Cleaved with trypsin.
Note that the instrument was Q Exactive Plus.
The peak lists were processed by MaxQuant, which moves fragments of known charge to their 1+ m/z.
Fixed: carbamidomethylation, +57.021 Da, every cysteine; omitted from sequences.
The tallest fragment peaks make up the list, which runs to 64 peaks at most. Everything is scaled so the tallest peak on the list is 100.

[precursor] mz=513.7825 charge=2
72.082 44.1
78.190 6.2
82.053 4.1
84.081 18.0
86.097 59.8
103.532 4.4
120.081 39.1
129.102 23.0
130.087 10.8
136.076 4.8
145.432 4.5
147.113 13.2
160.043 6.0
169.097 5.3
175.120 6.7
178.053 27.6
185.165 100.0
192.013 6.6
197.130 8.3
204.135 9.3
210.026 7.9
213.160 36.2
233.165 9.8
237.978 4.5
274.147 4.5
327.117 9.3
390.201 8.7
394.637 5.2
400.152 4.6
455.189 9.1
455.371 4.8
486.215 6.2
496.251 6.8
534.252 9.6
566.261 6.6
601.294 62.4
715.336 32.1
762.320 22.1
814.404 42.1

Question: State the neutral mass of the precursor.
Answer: Subtract 1.00728 from the m/z and multiply the result by 2: 1025.550 Da.

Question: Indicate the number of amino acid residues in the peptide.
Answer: The peptide is 9 residues long.

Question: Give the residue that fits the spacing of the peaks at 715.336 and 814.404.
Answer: The separation is 99.068, consistent with valine (V) at residue mass 99.068.

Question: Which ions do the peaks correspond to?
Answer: 147.113 is y1+ +K | 390.201 is y3+ +NE | 601.294 is y5+ +PN | 715.336 is y6+ +N | 814.404 is y7+ +V | 213.160 is b2+ +VI | 129.102 is y1-H2O+ | 130.087 is y1-NH3+ | 185.165 is a2+ | 455.189 is int. PNNE | 72.082 is immonium V | 84.081 is immonium K-NH3 | 86.097 is immonium L/I

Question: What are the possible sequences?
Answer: VIVNPNNEK
Assignment confidence: 99%